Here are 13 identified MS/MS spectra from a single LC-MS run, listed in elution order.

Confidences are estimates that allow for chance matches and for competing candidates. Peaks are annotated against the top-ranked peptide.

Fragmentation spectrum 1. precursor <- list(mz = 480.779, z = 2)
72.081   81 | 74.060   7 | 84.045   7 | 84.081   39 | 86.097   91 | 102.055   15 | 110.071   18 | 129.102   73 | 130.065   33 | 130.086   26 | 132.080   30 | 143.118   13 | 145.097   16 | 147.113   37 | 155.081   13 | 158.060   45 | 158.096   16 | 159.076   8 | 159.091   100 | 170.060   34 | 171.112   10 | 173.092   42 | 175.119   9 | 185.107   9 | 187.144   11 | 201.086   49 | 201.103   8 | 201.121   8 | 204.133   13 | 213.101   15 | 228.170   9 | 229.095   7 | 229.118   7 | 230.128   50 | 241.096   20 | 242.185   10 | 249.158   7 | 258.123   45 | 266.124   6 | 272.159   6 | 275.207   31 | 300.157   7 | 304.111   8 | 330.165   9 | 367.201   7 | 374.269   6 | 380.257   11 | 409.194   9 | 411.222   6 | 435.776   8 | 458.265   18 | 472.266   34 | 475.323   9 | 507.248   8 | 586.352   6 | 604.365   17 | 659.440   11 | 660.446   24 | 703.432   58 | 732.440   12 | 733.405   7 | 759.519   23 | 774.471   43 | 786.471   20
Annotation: 147.113 [y1+ +K] | 275.207 [y2+ +K] | 475.323 [y4+ +TV] | 604.365 [y5+ +E] | 703.432 [y6+ +V] | 774.471 [y7+ +A] | 258.123 [b2+ +WA] | 129.102 [y1-H2O+] | 130.086 [y1-NH3+] | 586.352 [y5-H2O+] | 230.128 [a2+] | 472.266 [p-NH3++] | 300.157 [internal-AVE] | 330.165 [internal-VET] | 72.081 [imm. V] | 74.060 [imm. T] | 84.045 [imm. E-H2O] | 84.081 [imm. K-NH3] | 102.055 [imm. E] | 159.091 [imm. W]
Proposed peptide: WAVETVKK
Confidence: 0.99
Chemical formula: C45H73N11O12

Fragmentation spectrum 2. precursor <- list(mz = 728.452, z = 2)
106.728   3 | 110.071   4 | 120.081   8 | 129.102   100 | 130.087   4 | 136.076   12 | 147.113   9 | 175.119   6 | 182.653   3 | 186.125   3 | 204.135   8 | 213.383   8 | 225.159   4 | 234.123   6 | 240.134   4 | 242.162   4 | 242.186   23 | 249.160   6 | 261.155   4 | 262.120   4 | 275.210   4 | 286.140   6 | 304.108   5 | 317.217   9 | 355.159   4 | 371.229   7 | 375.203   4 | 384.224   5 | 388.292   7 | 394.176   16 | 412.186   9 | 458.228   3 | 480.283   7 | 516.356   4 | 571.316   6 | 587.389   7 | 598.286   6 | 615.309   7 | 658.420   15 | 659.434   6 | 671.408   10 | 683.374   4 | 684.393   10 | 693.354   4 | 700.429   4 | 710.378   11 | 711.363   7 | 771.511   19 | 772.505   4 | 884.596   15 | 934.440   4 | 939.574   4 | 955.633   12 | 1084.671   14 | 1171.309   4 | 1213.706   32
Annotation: 147.113 [y1+ +K] | 275.210 [y2+ +K] | 388.292 [y3+ +L] | 516.356 [y4+ +Q] | 587.389 [y5+ +A] | 658.420 [y6+ +A] | 771.511 [y7+ +L] | 884.596 [y8+ +L] | 955.633 [y9+ +A] | 1084.671 [y10+ +E] | 1213.706 [y11+ +E] | 671.408 [y12++ +K] | 242.186 [b2+ +LK] | 371.229 [b3+ +E] | 571.316 [b5+ +EA] | 684.393 [b6+ +L] | 129.102 [y1-H2O+] | 130.087 [y1-NH3+] | 225.159 [b2-NH3+] | 384.224 [internal-LAAQ] | 458.228 [internal-KEEA]
Proposed peptide: LKEEALLAAQLKK as its M+1 isotope
Confidence: 0.99
Chemical formula: C66H119N17O19

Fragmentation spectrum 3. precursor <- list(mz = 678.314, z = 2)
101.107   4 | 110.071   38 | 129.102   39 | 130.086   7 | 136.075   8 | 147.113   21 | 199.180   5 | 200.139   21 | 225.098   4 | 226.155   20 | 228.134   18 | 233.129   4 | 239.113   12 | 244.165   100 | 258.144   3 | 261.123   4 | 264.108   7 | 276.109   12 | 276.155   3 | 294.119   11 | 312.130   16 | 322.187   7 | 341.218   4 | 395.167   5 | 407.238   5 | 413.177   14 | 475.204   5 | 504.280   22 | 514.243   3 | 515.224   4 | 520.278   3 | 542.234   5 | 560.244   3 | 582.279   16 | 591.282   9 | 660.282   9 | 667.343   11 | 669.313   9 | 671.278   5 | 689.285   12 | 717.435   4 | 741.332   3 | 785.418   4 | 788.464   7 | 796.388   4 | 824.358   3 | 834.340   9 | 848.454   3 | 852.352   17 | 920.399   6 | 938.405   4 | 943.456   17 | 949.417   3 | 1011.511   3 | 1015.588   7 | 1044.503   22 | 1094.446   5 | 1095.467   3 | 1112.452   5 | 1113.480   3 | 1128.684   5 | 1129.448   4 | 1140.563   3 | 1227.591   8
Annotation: 147.113 [y1+ +K] | 244.165 [y2+ +P] | 504.280 [y4+ +PY] | 667.343 [y5+ +Y] | 796.388 [y6+ +E] | 943.456 [y7+ +F] | 1044.503 [y8+ +T] | 591.282 [y9++ +H] | 312.130 [b3+ +SSH] | 413.177 [b4+ +T] | 560.244 [b5+ +F] | 689.285 [b6+ +E] | 852.352 [b7+ +Y] | 475.204 [b8++ +P] | 129.102 [y1-H2O+] | 130.086 [y1-NH3+] | 226.155 [y2-H2O+] | 514.243 [y8-NH3++] | 582.279 [y9-H2O++] | 294.119 [b3-H2O+] | 395.167 [b4-H2O+] | 542.234 [b5-H2O+] | 671.278 [b6-H2O+] | 834.340 [b7-H2O+] | 1094.446 [b9-H2O+] | 824.358 [a7+] | 669.313 [p-H2O++] | 225.098 [internal-SH] | 233.129 [internal-YP-CO] | 239.113 [internal-HT] | 261.123 [internal-YP] | 515.224 [internal-HTFE] | 101.107 [imm. K] | 110.071 [imm. H] | 136.075 [imm. Y]
Proposed peptide: SSHTFEYPYPK
Confidence: 0.99
Chemical formula: C64H86N14O19

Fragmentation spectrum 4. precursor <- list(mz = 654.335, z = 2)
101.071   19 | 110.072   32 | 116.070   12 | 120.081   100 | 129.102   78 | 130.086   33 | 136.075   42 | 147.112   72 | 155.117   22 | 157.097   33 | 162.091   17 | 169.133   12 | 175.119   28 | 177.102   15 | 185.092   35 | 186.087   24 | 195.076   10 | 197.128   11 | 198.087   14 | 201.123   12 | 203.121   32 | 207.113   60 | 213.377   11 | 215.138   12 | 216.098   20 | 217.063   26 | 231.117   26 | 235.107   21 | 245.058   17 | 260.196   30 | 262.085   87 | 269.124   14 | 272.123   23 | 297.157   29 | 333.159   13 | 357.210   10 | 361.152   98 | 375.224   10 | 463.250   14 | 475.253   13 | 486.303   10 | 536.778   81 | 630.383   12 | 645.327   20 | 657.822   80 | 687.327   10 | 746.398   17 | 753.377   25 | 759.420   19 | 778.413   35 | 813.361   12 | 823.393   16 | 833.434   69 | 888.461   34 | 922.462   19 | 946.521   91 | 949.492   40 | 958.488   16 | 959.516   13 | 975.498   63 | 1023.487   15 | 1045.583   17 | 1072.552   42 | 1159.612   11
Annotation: 147.112 [y1+ +K] | 260.196 [y2+ +I] | 375.224 [y3+ +D] | 746.398 [y7+] | 833.434 [y8+ +S] | 946.521 [y9+ +L] | 1045.583 [y10+ +V] | 262.085 [b2+ +M(ox)N] | 361.152 [b3+ +V] | 129.102 [y1-H2O+] | 130.086 [y1-NH3+] | 357.210 [y3-H2O+] | 198.087 [b2-CH4SO+] | 245.058 [b2-NH3+] | 297.157 [b3-CH4SO+] | 333.159 [a3+] | 645.327 [p-NH3++]
Proposed peptide: M(ox)NVLSSNGLDIK as its M+1 isotope
Confidence: 0.99
Chemical formula: C54H95N15O20S

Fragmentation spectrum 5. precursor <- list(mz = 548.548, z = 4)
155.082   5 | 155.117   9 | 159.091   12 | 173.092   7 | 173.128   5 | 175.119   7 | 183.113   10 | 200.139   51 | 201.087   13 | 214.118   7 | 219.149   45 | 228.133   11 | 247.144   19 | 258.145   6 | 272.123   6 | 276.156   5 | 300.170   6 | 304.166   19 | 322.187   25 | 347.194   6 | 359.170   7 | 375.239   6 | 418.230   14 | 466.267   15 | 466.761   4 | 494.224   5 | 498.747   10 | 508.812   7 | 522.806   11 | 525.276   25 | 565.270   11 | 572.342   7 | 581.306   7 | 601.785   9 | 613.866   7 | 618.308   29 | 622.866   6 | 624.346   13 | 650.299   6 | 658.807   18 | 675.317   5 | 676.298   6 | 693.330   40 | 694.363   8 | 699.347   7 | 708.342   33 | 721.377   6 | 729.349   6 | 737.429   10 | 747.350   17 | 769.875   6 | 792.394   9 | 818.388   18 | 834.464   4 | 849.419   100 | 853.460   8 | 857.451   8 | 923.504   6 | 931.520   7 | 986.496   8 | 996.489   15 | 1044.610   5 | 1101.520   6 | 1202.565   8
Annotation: 276.156 [y2+ +EK] | 347.194 [y3+ +A] | 418.230 [y4+ +A] | 618.308 [y6+ +AE] | 747.350 [y7+ +E] | 818.388 [y8+ +A] | 494.224 [b4+] | 931.520 [b8+] | 466.267 [b8++] | 1044.610 [b9+ +I] | 522.806 [b9++] | 572.342 [b10++ +V] | 622.866 [b11++ +T] | 258.145 [y2-H2O+] | 729.349 [y7-H2O+] | 565.270 [y11-NH3++] | 613.866 [b11-H2O++] | 272.123 [internal-AEA]
Proposed peptide: KSYDKPVLIVTQAEAEAAEK as its M+1 isotope
Confidence: 0.98
Chemical formula: C97H160N24O33

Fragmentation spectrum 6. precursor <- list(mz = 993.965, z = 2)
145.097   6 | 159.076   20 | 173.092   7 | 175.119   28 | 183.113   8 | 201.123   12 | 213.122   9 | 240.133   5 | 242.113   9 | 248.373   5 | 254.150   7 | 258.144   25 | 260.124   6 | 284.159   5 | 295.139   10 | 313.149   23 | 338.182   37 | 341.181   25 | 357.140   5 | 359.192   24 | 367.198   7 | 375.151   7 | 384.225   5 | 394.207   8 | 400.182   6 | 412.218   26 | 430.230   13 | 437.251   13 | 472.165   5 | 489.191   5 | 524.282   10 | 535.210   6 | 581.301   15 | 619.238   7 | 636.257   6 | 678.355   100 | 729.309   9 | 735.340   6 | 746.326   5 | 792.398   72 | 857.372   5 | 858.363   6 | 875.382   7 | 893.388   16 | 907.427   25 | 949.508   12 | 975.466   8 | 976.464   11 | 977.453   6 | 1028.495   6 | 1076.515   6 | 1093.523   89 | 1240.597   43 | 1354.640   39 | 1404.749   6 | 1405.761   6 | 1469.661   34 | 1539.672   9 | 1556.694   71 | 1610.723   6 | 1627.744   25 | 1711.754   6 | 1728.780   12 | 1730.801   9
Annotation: 175.119 [y1+ +R] | 338.182 [y2+ +Y] | 437.251 [y3+ +V] | 524.282 [y4+ +S] | 581.301 [y5+ +G] | 678.355 [y6+ +P] | 792.398 [y7+ +N] | 907.427 [y8+ +D] | 1093.523 [y10+ +VS] | 1240.597 [y11+ +F] | 1354.640 [y12+ +N] | 1469.661 [y13+ +D] | 735.340 [y13++] | 1556.694 [y14+ +S] | 1627.744 [y15+ +A] | 1728.780 [y16+ +T] | 159.076 [b2+ +SA] | 258.144 [b3+ +V] | 359.192 [b4+ +T] | 430.230 [b5+ +A] | 746.326 [b8+ +SDN] | 1539.672 [y14-NH3+] | 1610.723 [y15-NH3+] | 1711.754 [y16-NH3+] | 240.133 [b3-H2O+] | 341.181 [b4-H2O+] | 412.218 [b5-H2O+] | 729.309 [b8-NH3+] | 875.382 [b9-H2O+] | 145.097 [internal-TA-CO] | 173.092 [internal-TA] | 183.113 [internal-VT-H2O] | 201.123 [internal-VT] | 242.113 [internal-PGS] | 260.124 [internal-TAS] | 375.151 [internal-TASD]
Proposed peptide: SAVTASDNFVSDNPGSVYR as its M+1 isotope
Confidence: 0.99
Chemical formula: C84H128N24O32

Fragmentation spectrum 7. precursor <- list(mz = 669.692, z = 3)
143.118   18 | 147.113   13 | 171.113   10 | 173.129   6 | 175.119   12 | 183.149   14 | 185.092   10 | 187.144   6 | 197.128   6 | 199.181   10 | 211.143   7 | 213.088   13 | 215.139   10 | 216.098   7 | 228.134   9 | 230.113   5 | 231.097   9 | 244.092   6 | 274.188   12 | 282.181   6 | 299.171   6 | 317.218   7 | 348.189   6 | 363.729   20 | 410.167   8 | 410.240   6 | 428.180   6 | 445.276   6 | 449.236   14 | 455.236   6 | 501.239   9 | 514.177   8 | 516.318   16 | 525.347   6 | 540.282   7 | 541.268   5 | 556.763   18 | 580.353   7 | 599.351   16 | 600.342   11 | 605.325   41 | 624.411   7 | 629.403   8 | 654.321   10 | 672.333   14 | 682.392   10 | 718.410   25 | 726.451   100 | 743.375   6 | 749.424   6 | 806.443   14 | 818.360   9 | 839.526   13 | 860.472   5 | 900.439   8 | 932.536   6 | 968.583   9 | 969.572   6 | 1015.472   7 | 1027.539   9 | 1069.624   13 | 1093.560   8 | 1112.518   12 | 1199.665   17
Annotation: 147.113 [y1+ +K] | 317.218 [y3+ +GI] | 445.276 [y4+ +Q] | 516.318 [y5+ +A] | 629.403 [y6+ +L] | 726.451 [y7+ +P] | 363.729 [y7++] | 968.583 [y9+ +EL] | 1069.624 [y10+ +T] | 230.113 [b2+ +QT] | 672.333 [b6+] | 213.088 [b2-NH3+] | 428.180 [b4-NH3+] | 540.282 [b5-H2O+] | 541.268 [b5-NH3+] | 654.321 [b6-H2O+] | 818.360 [b7-NH3+] | 282.181 [internal-PLA] | 299.171 [internal-QGI] | 410.240 [internal-PLAQ]
Proposed peptide: QTNTINYTTELPLAQGIK as its M+2 isotope
Confidence: 0.99
Chemical formula: C88H145N23O30

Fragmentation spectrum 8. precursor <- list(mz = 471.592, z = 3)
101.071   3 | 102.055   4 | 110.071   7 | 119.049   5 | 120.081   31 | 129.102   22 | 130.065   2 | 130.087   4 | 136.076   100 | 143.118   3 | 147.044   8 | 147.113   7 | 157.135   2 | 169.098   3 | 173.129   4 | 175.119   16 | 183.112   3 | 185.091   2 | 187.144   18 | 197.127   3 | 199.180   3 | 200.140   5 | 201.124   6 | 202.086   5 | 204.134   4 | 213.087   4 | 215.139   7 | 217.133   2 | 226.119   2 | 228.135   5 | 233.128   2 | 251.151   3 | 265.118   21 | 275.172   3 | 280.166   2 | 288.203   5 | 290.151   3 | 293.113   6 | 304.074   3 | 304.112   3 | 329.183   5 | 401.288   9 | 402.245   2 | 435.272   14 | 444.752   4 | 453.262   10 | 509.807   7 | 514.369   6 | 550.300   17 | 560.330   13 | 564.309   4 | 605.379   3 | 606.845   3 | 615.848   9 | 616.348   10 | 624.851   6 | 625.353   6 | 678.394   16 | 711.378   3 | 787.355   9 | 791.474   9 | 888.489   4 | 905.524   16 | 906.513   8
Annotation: 175.119 [y1+ +R] | 288.203 [y2+ +I] | 435.272 [y3+ +F] | 550.300 [y4+ +D] | 678.394 [y5+ +K] | 791.474 [y6+ +L] | 905.524 [y7+ +N] | 453.262 [y7++] | 509.807 [y8++ +L] | 560.330 [y9++ +T] | 624.851 [y10++ +E] | 293.113 [b2+ +YE] | 888.489 [y7-NH3+] | 444.752 [y7-NH3++] | 615.848 [y10-H2O++] | 265.118 [a2+] | 187.144 [internal-TL-CO] | 197.127 [internal-TL-H2O] | 200.140 [internal-LN-CO] | 215.139 [internal-TL] | 228.135 [internal-LN] | 329.183 [internal-TLN] | 102.055 [imm. E] | 120.081 [imm. F] | 136.076 [imm. Y] | 616.348 [y10-H2O++ M+1] | 625.353 [y10++ M+1]
Proposed peptide: YETLNLKDFIR as its M+1 isotope
Confidence: 0.99
Chemical formula: C65H102N16O19

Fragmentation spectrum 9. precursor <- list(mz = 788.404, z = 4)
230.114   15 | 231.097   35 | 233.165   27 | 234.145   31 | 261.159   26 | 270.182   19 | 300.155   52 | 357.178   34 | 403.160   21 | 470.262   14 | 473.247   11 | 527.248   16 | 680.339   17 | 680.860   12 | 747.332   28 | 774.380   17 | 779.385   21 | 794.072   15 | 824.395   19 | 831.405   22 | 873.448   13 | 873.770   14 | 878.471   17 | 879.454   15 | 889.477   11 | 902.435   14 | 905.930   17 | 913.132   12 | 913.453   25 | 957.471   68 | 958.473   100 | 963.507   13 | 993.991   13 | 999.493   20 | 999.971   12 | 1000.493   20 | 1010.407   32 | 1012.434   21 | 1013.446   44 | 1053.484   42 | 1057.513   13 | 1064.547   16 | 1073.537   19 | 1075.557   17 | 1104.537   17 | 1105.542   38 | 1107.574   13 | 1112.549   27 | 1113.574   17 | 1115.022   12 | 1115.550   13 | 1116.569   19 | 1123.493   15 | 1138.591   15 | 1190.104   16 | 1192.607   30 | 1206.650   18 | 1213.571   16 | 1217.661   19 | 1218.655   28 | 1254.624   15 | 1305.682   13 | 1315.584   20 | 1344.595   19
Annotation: 234.145 [y2+ +SK] | 889.477 [y8+] | 1075.557 [y9+ +W] | 1116.569 [y21++] | 1190.104 [y22++ +F] | 1254.624 [y23++ +E] | 300.155 [b3+ +LGE] | 1064.547 [y20-NH3++] | 1107.574 [y21-H2O++] | 993.991 [b19-NH3++]
Proposed peptide: LGELTQEFSGVSVKVEDGQAWVTRPSDSK as its M+1 isotope
Confidence: 0.90
Chemical formula: C137H217N37O48

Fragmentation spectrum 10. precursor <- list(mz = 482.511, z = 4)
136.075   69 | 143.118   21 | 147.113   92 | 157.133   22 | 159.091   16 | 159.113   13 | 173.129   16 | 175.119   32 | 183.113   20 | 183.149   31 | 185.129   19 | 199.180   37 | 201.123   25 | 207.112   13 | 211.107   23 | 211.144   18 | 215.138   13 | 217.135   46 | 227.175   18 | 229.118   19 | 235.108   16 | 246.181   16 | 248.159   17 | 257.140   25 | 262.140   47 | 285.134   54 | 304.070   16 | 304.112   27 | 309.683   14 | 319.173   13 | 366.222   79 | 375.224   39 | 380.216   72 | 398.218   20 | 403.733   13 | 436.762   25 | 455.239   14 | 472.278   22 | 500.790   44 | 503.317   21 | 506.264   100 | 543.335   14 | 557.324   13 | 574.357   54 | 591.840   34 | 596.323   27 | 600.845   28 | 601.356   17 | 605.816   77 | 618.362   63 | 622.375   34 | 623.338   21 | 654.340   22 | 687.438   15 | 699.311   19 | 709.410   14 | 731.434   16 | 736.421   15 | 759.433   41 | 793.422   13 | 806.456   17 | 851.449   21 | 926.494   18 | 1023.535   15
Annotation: 147.113 [y1+ +K] | 262.140 [y2+ +D] | 375.224 [y3+ +L] | 506.264 [y4+ +M] | 285.134 [b2+ +HF] | 398.218 [b3+ +I] | 455.239 [b4+ +G] | 699.311 [b6+ +ED] | 605.816 [b10++] | 654.340 [b11++ +P] | 257.140 [a2+]
Proposed peptide: HFIGEDIRLEPIMLDK as its M+1 isotope
Confidence: 0.99
Chemical formula: C87H140N22O25S

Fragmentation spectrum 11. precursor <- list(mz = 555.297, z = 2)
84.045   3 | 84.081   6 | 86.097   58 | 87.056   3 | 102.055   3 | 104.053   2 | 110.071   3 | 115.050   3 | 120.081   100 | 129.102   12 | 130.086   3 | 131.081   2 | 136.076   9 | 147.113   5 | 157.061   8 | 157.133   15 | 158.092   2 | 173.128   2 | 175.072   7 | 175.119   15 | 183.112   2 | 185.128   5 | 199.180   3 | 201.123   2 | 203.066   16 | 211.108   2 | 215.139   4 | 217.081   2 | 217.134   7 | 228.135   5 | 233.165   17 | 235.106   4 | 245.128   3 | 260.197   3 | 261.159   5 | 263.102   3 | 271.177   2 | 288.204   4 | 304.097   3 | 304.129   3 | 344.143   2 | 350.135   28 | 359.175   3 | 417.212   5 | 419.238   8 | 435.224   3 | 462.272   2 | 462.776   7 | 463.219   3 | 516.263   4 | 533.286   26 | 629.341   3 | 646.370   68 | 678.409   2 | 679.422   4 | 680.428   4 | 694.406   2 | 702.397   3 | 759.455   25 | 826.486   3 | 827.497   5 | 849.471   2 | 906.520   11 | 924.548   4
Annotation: 175.119 [y1+ +R] | 288.204 [y2+ +L] | 533.286 [y4+ +NM] | 646.370 [y5+ +L] | 759.455 [y6+ +I] | 906.520 [y7+ +F] | 203.066 [b2+ +SD] | 350.135 [b3+ +F] | 463.219 [b4+ +I] | 158.092 [y1-NH3+] | 271.177 [y2-NH3+] | 516.263 [y4-NH3+] | 629.341 [y5-NH3+] | 175.072 [a2+] | 435.224 [a4+] | 228.135 [internal-LN] | 233.165 [internal-FI-CO] | 235.106 [internal-DF-CO] | 261.159 [internal-FI] | 263.102 [internal-DF] | 359.175 [internal-LNM] | 86.097 [imm. L/I] | 87.056 [imm. N] | 104.053 [imm. M] | 120.081 [imm. F]
Proposed peptide: SDFILNMLR as its M+1 isotope
Confidence: 0.99
Chemical formula: C49H81N13O14S

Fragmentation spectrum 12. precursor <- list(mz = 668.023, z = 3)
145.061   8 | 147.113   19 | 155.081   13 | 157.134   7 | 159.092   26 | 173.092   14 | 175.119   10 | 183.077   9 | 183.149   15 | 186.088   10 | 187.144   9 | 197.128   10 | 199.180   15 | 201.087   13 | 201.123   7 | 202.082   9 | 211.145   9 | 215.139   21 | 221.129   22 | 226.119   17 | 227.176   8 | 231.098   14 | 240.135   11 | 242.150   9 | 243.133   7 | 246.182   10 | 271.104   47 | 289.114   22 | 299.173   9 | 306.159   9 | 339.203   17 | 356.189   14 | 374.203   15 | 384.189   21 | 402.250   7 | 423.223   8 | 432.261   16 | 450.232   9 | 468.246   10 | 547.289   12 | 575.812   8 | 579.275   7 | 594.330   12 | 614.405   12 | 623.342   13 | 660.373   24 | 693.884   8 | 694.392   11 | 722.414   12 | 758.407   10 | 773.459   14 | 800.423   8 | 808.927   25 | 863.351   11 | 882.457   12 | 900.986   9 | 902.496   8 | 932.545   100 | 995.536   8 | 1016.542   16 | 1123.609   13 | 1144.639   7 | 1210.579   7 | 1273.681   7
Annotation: 147.113 [y1+ +K] | 246.182 [y2+ +V] | 432.261 [y3+ +W] | 547.289 [y4+ +D] | 660.373 [y5+ +L] | 773.459 [y6+ +I] | 902.496 [y7+ +E] | 1016.542 [y8+ +N] | 1144.639 [y9+ +K] | 1273.681 [y10+ +E] | 693.884 [y11++ +I] | 758.407 [y12++ +E] | 808.927 [y13++ +T] | 900.986 [y15++ +AL] | 201.087 [b2+ +EA] | 800.423 [y13-NH3++] | 183.077 [b2-H2O+] | 468.246 [b5-H2O+] | 173.092 [a2+] | 159.092 [imm. W] | 694.392 [y11++ M+1]
Proposed peptide: EAALTEIEKNEILDWVK as its M+1 isotope
Confidence: 0.99
Chemical formula: C90H145N21O30

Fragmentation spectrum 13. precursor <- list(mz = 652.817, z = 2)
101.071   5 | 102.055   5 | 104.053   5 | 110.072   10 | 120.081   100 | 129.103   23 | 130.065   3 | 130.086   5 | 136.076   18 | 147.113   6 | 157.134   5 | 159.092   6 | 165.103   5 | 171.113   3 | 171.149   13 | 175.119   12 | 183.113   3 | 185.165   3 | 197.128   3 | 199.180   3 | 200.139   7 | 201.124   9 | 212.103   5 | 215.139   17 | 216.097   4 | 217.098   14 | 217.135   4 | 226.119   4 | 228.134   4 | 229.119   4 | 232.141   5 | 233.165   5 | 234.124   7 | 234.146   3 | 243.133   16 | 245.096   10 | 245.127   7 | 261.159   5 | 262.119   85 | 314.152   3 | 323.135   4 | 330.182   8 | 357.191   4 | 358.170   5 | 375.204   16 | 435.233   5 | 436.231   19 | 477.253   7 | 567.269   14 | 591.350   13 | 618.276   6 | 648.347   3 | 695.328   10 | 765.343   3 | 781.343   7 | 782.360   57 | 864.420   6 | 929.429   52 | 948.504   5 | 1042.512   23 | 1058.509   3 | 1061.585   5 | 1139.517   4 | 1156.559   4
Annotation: 175.119 [y1+ +R] | 232.141 [y2+ +G] | 436.231 [y4+ +GF] | 567.269 [y5+ +M] | 695.328 [y6+ +Q] | 782.360 [y7+ +S] | 929.429 [y8+ +F] | 1042.512 [y9+ +L] | 1156.559 [y10+ +N] | 262.119 [b2+ +FN] | 375.204 [b3+ +L] | 245.096 [b2-NH3+] | 357.191 [b3-H2O+] | 234.124 [a2+] | 200.139 [internal-NL-CO] | 216.097 [internal-SQ] | 228.134 [internal-NL] | 233.165 [internal-LF-CO] | 261.159 [internal-LF] | 101.071 [imm. Q] | 104.053 [imm. M] | 120.081 [imm. F]
Proposed peptide: FNLFSQMGFGR as its M+1 isotope
Confidence: 0.99
Chemical formula: C60H86N16O15S

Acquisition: Sample origin: Maribacter sp. MAR_2009_72. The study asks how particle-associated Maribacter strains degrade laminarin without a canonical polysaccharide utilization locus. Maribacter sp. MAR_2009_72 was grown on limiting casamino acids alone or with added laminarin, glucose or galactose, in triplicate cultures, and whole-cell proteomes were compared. Sample details: strain: MAR_2009_72 (DSM 29384); material: cells; medium: HaHa_100V with 0.3 g/L casamino acids; treatment: galactose; dose: 2 g/L; time: harvest at OD600 0.25. The digestion used trypsin. Acquisition details: instrument Q Exactive HF, fragmentation HCD.